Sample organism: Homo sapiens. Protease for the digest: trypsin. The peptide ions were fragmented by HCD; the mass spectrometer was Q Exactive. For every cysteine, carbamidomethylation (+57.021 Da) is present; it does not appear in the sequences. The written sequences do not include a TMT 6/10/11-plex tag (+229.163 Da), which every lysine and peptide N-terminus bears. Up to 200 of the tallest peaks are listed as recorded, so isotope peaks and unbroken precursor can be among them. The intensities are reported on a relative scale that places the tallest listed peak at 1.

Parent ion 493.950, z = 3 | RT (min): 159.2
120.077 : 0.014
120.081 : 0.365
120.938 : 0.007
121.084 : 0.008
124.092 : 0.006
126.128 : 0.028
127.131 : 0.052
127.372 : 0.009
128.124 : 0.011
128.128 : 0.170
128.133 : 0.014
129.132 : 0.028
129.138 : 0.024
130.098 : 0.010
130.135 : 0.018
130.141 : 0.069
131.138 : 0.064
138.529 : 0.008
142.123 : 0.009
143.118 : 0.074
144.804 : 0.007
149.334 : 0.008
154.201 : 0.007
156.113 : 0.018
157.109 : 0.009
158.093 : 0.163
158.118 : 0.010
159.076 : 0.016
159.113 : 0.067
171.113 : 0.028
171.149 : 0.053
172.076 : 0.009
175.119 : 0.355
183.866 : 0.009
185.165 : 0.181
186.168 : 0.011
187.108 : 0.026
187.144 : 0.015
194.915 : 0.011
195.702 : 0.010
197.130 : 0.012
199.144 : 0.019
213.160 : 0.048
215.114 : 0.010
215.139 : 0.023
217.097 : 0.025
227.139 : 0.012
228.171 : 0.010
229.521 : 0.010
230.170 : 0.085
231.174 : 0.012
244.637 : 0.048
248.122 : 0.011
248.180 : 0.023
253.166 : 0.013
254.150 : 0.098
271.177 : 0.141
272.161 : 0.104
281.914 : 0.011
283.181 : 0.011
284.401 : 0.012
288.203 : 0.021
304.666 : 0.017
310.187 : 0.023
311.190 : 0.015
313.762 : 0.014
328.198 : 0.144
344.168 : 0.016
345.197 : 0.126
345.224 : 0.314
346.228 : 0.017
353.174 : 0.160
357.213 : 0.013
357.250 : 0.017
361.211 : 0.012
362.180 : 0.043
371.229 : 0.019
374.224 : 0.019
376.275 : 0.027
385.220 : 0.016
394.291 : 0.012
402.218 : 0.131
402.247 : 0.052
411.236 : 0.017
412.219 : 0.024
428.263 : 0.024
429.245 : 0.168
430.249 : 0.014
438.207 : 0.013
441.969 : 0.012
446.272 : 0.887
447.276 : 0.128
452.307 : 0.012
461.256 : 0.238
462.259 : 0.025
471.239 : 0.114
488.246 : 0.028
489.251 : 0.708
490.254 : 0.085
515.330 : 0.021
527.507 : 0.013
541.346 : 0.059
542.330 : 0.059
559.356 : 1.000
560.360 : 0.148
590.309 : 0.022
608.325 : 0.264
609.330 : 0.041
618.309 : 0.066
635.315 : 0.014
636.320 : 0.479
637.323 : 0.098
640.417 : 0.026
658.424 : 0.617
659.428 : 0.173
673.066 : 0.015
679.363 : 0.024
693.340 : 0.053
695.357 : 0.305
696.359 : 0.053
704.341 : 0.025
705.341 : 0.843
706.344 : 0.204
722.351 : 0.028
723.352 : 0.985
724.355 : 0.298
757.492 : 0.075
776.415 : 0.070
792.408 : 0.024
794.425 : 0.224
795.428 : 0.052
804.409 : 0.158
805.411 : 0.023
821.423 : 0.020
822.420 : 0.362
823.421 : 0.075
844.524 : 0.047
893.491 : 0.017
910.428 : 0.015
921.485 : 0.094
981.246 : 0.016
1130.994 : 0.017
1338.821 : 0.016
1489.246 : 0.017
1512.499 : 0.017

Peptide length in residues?
Its length is 12 residues.

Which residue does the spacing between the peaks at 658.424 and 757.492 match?
The separation is 99.068, consistent with valine (V) at residue mass 99.068.

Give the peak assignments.
y(1)+ = 175.119; y(2)+ = 288.203; y(3)+ = 345.224; y(4)+ = 446.272; y(5)+ = 559.356; y(6)+ = 658.424; y(7)+ = 757.492; y(8)+ = 844.524; b(1)+ = 345.197; b(2)+ = 402.218; b(3)+ = 489.251; b(4)+ = 636.320; b(5)+ = 723.352; b(6)+ = 822.420; b(7)+ = 921.485; y(1)-H2O+ = 157.109; y(1)-NH3+ = 158.093; y(2)-NH3+ = 271.177; y(3)-NH3+ = 328.198; y(4)-H2O+ = 428.263; y(4)-NH3+ = 429.245; y(5)-H2O+ = 541.346; y(5)-NH3+ = 542.330; y(6)-H2O+ = 640.417; b(3)-H2O+ = 471.239; b(4)-H2O+ = 618.309; b(5)-H2O+ = 705.341; b(6)-H2O+ = 804.409; a(2)+ = 374.224; a(3)+ = 461.256; a(4)+ = 608.325; a(5)+ = 695.357; a(6)+ = 794.425; a(7)+ = 893.491; internal-GL-CO = 143.118; internal-TG = 159.076; internal-SV-CO = 159.113; internal-GL = 171.113; internal-VV-CO = 171.149; internal-VI-CO = 185.165; internal-SV = 187.108; internal-IT-CO = 187.144; internal-IT-H2O = 197.130; internal-VV = 199.144; internal-VI = 213.160; internal-IT = 215.139; internal-ITG-H2O = 254.150; internal-ITG = 272.161; internal-VITG = 371.229; F immonium = 120.081; whole tag = 230.170; reporter = 126.128; reporter = 127.131; reporter = 128.124; reporter = 128.128; reporter = 128.133; reporter = 129.132; reporter = 129.138; reporter = 130.135; reporter = 130.141; reporter = 131.138; F immonium M+1 = 121.084; internal-VI-CO M+1 = 186.168; whole tag M+1 = 231.174; y(3)+ M+1 = 346.228; y(4)-NH3+ M+1 = 430.249; y(4)+ M+1 = 447.276; a(3)+ M+1 = 462.259; b(3)+ M+1 = 490.254; y(5)+ M+1 = 560.360; a(4)+ M+1 = 609.330; b(4)+ M+1 = 637.323; y(6)+ M+1 = 659.428; a(5)+ M+1 = 696.359; b(5)-H2O+ M+1 = 706.344; b(5)+ M+1 = 724.355; a(6)+ M+1 = 795.428; b(6)-H2O+ M+1 = 805.411; b(6)+ M+1 = 823.421

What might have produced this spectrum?
DGSFSVVITGLR
Probability: 0.99